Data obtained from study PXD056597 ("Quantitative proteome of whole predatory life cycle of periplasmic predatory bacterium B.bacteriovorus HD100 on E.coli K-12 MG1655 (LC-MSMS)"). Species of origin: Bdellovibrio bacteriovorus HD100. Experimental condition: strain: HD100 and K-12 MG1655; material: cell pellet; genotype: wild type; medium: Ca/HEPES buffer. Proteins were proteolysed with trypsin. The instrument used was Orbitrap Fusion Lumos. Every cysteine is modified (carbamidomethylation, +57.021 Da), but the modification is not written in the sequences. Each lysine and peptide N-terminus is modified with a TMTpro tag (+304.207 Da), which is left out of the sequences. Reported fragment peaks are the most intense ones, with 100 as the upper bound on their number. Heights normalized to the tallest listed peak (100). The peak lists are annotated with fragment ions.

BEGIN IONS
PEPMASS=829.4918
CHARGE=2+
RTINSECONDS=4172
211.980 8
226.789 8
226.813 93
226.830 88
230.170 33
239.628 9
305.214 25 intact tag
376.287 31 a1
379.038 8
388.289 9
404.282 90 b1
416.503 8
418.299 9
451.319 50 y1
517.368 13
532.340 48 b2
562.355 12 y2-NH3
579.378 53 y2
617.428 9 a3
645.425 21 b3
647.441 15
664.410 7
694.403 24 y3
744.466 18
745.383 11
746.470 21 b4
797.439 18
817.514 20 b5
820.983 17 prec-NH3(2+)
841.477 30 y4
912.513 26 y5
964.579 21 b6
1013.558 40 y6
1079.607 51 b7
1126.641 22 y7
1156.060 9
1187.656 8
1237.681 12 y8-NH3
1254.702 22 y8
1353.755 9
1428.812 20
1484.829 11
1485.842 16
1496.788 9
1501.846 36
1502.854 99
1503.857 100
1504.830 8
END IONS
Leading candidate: VQLTAFDQK
ID confidence: high, 99%
Modifications: only the fixed ones
Elemental formula: C63[13C]14H126N14[15N]4O21
Calculated monoisotopic mass: 1656.9696 Da
Share of listed intensity explained: 49%
Cleavages seen: 8 of 8
Protein: Uncharacterized protein (Bd3742, Q6MH21)
Residues: 123-131
Taxon: Bdellovibrio bacteriovorus
Measured neutral mass: 1656.969 Da
Order taken from the database: none